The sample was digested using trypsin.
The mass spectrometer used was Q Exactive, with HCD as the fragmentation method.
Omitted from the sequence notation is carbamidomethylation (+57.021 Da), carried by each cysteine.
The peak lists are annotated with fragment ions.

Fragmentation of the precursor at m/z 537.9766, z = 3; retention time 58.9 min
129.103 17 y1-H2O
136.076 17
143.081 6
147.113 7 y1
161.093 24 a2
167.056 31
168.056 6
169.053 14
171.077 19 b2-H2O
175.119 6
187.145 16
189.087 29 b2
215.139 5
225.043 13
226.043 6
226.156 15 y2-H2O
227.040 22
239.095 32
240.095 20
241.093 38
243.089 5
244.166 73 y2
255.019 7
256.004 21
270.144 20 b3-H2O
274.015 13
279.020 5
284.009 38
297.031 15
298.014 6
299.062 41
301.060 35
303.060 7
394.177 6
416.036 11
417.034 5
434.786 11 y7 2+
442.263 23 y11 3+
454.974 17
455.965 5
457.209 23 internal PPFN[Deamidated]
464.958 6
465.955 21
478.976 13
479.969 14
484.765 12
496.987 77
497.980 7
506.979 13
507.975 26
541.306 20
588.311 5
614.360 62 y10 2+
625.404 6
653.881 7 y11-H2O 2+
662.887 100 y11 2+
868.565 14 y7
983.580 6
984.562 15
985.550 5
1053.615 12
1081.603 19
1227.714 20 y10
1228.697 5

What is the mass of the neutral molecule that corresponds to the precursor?
The m/z less the proton mass (1.00728), all multiplied by 3, is 1610.908 Da.

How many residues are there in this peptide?
Residues: 14.

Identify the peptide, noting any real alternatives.
TSVPPFN[Deamidated]LRELLPK
Est. probability: 99%
Other contenders: none close